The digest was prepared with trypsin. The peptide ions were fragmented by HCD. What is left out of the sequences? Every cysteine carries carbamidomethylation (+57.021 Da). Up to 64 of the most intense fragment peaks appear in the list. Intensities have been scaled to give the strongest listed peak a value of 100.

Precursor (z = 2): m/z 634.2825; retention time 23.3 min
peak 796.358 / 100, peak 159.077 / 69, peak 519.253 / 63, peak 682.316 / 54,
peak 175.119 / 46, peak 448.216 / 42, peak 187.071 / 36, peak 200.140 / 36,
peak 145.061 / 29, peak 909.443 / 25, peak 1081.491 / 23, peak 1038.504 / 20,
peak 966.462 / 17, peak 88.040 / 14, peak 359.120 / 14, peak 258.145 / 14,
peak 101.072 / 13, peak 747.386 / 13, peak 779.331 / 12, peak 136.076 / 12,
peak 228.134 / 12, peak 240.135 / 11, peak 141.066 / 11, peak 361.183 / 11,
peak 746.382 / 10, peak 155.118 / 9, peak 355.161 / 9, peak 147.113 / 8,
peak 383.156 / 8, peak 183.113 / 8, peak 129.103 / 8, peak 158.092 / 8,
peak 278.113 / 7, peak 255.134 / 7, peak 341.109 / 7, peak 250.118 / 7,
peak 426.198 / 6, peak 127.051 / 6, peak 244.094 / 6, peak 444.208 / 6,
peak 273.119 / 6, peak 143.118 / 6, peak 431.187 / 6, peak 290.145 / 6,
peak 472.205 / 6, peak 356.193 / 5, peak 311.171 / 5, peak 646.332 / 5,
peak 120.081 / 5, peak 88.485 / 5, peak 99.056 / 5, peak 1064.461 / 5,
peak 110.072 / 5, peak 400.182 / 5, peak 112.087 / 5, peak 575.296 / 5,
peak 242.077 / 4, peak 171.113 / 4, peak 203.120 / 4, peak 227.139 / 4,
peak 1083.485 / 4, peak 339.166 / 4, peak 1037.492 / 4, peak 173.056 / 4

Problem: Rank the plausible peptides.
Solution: DAN(+0.98)GINYASADR (99%)

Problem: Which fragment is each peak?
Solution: 796.358 = y7; 159.077 = a2; 519.253 = y5; 682.316 = y6; 175.119 = y1; 448.216 = y4; 187.071 = b2; 200.140 = internal IN-CO; 145.061 = internal N(+0.98)G-CO; 909.443 = y8; 1081.491 = y10; 966.462 = y9; 88.040 = a1; 359.120 = b4; 779.331 = y7-NH3; 136.076 = Y immonium; 228.134 = internal IN; 361.183 = y3; 158.092 = y1-NH3; 278.113 = internal NY; 341.109 = b4-H2O; 250.118 = internal NY-CO; 244.094 = internal AN(+0.98)G; 444.208 = a5; 273.119 = y2-NH3; 143.118 = internal GI-CO; 431.187 = y4-NH3; 290.145 = y2; 472.205 = b5; 1064.461 = y10-NH3; 400.182 = internal N(+0.98)GIN; 112.087 = R-NH3 immonium; 171.113 = internal GI; 173.056 = internal N(+0.98)G

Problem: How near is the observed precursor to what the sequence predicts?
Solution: The deviation from the calculated m/z of 634.2811 is +2.2 ppm.

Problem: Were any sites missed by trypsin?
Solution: Zero.

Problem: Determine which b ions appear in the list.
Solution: b2, b4 and b5.

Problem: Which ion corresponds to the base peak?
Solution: m/z 796.358 corresponds to y7, i.e. the last 7 residues (NYASADR), charge 1+.